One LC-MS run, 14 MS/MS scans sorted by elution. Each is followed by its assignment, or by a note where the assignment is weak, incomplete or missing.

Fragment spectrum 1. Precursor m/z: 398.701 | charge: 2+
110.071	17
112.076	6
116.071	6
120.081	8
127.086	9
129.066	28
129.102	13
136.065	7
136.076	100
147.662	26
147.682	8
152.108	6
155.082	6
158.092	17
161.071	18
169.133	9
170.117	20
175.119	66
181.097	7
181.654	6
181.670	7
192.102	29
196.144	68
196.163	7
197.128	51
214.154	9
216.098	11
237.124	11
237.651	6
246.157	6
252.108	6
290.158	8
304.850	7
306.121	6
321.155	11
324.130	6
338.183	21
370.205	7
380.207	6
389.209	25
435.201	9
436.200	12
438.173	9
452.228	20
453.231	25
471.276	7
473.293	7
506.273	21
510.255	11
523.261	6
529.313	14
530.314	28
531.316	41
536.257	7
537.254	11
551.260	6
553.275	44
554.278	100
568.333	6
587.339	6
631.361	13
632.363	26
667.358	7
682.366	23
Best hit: unknown

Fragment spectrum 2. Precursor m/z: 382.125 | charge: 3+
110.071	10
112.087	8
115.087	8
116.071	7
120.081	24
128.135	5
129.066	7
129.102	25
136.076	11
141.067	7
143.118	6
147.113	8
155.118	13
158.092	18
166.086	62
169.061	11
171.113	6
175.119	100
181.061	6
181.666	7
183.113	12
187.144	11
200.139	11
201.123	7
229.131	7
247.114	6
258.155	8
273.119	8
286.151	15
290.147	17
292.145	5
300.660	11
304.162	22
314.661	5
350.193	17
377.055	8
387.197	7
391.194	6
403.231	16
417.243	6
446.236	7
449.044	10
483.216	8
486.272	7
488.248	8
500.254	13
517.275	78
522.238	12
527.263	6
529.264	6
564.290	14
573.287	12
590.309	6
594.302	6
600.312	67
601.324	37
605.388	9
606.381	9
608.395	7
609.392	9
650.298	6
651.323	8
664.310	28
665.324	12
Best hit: unknown

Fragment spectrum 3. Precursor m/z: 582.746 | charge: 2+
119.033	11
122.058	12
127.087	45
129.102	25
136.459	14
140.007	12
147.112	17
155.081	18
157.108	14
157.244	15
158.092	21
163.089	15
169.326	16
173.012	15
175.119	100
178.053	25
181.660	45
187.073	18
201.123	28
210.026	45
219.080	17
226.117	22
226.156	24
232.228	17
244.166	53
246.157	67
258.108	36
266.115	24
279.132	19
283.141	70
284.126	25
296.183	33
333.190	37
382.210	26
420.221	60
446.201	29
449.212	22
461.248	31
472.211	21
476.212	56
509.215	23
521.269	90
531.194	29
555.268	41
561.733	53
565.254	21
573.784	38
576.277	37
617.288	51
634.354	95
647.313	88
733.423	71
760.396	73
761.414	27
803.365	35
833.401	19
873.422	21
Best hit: unidentified

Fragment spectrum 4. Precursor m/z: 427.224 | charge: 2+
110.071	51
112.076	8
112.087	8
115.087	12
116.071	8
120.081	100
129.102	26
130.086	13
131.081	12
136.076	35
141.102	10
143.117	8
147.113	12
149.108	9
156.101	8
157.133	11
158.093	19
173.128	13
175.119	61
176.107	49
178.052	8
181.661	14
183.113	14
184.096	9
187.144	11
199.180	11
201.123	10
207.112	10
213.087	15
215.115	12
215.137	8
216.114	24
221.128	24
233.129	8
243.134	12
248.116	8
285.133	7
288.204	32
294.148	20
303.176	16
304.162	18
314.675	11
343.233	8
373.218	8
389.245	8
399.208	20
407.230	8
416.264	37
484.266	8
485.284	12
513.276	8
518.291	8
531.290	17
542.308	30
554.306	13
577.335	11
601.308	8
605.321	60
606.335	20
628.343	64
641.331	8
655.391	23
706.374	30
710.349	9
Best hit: FTSTELR
Chance of being right: 85%
Modified residues: none
Elemental formula: C37H60N10O13
Marked peaks:
112.09	imm(R-NH3)
120.08	imm(F)
158.09	y_1-NH3
175.12	y_1
221.13	a_2
288.20	y_2
518.29	y_4
605.32	y_5
706.37	y_6

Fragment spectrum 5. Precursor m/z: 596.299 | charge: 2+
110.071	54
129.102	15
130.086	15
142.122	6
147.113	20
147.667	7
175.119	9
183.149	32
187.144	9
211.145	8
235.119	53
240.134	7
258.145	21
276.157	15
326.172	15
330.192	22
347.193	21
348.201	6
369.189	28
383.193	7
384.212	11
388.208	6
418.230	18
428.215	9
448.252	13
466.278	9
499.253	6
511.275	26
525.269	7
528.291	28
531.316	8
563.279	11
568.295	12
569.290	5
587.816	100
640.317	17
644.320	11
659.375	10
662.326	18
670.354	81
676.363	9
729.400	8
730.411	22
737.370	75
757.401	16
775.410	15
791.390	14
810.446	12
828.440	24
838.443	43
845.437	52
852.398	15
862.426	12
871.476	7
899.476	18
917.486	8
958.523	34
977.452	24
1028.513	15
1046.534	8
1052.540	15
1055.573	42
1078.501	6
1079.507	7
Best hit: LTDADIDATTR
Chance of being right: 90%
Modified residues: none
Elemental formula: C48H82N14O21
Marked peaks:
175.12	y_1
187.14	a_2
383.19	b_4-H2O
448.25	y_4
563.28	y_5
676.36	y_6
791.39	y_7
862.43	y_8
977.45	y_9
1078.50	y_10
1079.51	y_10 iso1
Another precursor seems to contribute: HPIDAGALAAEK (2+, m/z 596.82): y_1 147.11, b_2 235.12, y_2 276.16, y_3 347.19, b_3 348.20, y_4 418.23, y_5 531.32, y_7 659.38, b_7 662.33, y_8 730.41, b_8 775.41, y_9 845.44, b_10 917.49, y_10 958.52, b_11 1046.53, y_11 1055.57

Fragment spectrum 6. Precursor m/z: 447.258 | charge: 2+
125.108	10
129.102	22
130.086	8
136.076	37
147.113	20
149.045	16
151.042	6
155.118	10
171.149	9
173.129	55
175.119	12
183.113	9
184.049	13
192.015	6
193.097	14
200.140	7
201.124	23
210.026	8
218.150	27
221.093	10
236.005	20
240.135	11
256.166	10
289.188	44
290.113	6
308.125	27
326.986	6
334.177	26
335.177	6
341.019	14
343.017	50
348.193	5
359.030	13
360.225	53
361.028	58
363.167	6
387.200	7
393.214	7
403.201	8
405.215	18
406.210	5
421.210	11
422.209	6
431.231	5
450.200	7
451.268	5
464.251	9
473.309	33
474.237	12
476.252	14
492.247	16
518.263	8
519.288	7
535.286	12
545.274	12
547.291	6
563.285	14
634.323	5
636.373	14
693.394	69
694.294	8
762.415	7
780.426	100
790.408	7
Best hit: LSGYLAAAK
Chance of being right: 99%
Modified residues: none
Elemental formula: C41H68N10O12
Marked peaks:
129.10	y_1-H2O
130.09	y_1-NH3
136.08	imm(Y)
147.11	y_1
173.13	a_2
183.11	b_2-H2O
193.10	int(GY-CO)
200.14	y_2-H2O
201.12	b_2
218.15	y_2
221.09	int(GY)
240.14	b_3-H2O
256.17	int(LAA)
289.19	y_3
290.11	int(SGY-H2O)
308.13	int(SGY)
334.18	int(GYL)
348.19	int(YLA)
360.23	y_4
393.21	a_4
403.20	b_4-H2O
405.22	int(GYLA)
421.21	b_4
473.31	y_5
636.37	y_6
693.39	y_7
762.42	y_8-H2O
780.43	y_8

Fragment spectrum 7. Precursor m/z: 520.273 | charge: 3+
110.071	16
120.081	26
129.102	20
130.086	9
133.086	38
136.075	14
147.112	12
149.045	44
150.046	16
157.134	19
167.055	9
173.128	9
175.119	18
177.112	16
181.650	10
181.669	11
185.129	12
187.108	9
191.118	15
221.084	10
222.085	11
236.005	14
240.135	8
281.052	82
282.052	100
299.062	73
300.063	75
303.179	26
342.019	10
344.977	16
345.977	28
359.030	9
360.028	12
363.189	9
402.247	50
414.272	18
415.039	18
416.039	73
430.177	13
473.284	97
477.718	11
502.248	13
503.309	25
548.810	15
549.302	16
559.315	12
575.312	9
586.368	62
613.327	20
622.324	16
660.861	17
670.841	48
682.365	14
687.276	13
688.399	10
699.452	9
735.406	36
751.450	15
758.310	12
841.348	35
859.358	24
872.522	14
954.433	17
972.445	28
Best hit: not identified
Seems to contain ions of: YHEQEATIIAVAGR (3+, m/z 519.94): y_1 175.12, y_3 303.18, y_4 402.25, y_5 473.28, y_6 586.37, b_5 687.28, y_7 699.45, b_6 758.31, b_7 859.36, b_8 972.45

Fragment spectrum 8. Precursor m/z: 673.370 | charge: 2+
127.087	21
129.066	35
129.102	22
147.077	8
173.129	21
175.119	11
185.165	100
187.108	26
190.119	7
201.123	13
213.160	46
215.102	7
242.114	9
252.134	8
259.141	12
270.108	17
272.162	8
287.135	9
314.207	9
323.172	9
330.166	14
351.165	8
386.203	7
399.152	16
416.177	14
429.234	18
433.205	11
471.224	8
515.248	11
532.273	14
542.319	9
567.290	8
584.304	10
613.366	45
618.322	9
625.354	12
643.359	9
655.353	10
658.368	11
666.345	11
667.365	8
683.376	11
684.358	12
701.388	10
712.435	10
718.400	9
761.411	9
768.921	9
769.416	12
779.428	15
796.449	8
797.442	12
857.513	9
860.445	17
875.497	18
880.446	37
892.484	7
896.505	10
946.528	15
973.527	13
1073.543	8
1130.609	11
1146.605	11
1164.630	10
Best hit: no confident match

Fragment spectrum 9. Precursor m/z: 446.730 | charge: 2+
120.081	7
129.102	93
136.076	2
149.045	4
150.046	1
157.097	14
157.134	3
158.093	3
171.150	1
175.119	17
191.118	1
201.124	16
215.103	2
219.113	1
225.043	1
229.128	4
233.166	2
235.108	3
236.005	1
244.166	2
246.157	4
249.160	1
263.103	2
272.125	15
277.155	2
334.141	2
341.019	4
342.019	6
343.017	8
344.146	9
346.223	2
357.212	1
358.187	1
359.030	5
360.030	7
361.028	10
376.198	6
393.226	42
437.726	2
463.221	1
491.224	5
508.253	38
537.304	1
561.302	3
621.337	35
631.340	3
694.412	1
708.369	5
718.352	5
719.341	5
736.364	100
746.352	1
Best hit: GVDLDFAR
Chance of being right: 99%
Modified residues: none
Elemental formula: C39H61N11O13
Marked peaks:
120.08	imm(F)
129.10	a_2
157.10	b_2
158.09	y_1-NH3
175.12	y_1
191.12	int(FA-CO)
215.10	int(VD)
219.11	int(FA)
229.13	y_2-NH3
235.11	int(DF-CO)
246.16	y_2
263.10	int(DF)
272.13	b_3
334.14	int(DFA)
344.15	int(DLD)
376.20	y_3-NH3
393.23	y_3
437.73	p-H2O++
491.22	y_4-NH3
508.25	y_4
621.34	y_5
719.34	y_6-NH3
736.36	y_6

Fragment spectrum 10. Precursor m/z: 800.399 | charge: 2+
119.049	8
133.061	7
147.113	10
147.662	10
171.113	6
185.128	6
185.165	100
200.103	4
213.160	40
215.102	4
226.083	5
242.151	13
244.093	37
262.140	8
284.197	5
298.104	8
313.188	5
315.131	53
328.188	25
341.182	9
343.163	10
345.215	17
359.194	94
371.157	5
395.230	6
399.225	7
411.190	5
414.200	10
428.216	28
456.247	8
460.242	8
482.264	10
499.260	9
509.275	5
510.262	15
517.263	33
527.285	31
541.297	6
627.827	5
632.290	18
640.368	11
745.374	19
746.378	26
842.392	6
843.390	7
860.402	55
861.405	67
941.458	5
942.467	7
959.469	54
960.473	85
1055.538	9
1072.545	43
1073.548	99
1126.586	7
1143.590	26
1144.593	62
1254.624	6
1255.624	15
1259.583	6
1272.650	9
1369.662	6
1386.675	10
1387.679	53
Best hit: no peptide assigned
Seems to contain ions of: LVDQALVDLDGTPDK (2+, m/z 799.92): y_1 147.11, b_2 213.16, y_2 262.14, b_3 328.19, y_3 359.19, b_4 456.25, y_4 460.24, y_5 517.26, b_5 527.29, y_6 632.29, b_6 640.37, y_7 745.37, y_8 860.40, y_9 959.47, y_10 1072.55, y_11 1143.59, y_13 1386.68

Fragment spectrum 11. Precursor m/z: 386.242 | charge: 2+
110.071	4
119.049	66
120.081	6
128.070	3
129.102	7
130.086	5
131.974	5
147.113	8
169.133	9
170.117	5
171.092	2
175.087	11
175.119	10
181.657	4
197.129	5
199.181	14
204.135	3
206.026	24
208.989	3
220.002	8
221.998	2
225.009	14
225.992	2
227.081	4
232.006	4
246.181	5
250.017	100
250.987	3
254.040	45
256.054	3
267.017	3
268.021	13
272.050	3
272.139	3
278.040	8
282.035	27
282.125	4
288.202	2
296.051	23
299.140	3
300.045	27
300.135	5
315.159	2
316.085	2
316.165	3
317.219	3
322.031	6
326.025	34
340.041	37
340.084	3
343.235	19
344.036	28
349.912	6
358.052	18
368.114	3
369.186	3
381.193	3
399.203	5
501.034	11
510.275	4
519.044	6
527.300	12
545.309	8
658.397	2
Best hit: unidentified

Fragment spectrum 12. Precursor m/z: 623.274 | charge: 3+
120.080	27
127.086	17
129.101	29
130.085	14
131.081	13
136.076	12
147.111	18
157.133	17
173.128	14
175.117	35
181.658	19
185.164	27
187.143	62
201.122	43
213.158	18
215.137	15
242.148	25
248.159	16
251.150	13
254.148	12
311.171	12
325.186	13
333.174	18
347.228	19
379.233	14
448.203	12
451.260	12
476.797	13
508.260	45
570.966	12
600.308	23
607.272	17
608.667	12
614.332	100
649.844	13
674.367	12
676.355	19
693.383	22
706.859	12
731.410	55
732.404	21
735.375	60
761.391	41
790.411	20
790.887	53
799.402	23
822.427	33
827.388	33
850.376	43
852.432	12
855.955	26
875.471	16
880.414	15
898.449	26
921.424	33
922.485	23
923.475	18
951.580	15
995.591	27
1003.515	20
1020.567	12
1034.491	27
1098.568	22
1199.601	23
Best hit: unassigned

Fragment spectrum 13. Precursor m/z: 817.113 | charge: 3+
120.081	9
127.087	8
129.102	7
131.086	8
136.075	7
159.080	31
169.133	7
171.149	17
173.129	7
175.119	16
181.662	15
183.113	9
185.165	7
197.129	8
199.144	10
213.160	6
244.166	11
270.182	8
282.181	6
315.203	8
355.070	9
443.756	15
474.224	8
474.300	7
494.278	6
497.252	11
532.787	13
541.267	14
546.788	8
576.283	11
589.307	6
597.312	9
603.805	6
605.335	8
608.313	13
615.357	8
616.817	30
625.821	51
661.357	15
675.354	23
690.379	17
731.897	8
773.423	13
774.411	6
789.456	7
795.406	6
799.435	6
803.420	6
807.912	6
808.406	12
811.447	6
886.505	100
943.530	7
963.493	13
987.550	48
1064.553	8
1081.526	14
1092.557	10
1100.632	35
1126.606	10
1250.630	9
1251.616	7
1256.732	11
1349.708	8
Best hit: VVAFTHHSNVTGVLTPVSELVSR
Chance of being right: 99%
Modified residues: none
Elemental formula: C109H177N31O33
Marked peaks:
120.08	imm(F)
169.13	int(PV-CO)
171.15	a_2
175.12	y_1
185.17	int(VL-CO)
197.13	int(PV)
199.14	b_2
213.16	int(VL)
270.18	b_3
443.76	y_8++
474.30	y_4
494.28	y_9++
497.25	b_9++
546.79	b_10++
597.31	b_11++
616.82	b_12-H2O++
625.82	b_12++
675.35	b_13++
690.38	y_6
731.90	b_14++
773.42	b_15-H2O++
774.41	b_7-H2O
789.46	y_7
811.45	p-NH3+++
886.51	y_8
987.55	y_9
1092.56	b_10
1100.63	y_10
1250.63	b_12
1256.73	y_12
1349.71	b_13

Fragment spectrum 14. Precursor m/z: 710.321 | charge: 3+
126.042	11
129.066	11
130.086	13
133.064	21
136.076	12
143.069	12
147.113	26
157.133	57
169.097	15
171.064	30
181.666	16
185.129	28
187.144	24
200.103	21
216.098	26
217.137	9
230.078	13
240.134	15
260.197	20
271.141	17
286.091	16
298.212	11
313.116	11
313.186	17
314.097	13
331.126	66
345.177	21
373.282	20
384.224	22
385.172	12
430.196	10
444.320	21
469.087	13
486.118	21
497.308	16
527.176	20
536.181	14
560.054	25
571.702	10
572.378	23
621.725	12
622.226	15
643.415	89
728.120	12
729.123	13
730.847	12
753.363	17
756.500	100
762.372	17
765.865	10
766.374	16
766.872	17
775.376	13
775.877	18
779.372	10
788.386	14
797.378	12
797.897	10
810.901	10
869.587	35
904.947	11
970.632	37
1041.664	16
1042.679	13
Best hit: no confident match

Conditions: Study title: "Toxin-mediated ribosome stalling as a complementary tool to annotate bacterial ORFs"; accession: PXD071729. The origin of the sample is Mycobacterium tuberculosis H37Rv. Protease for the digest: trypsin. The mass spectrometer was Orbitrap Eclipse.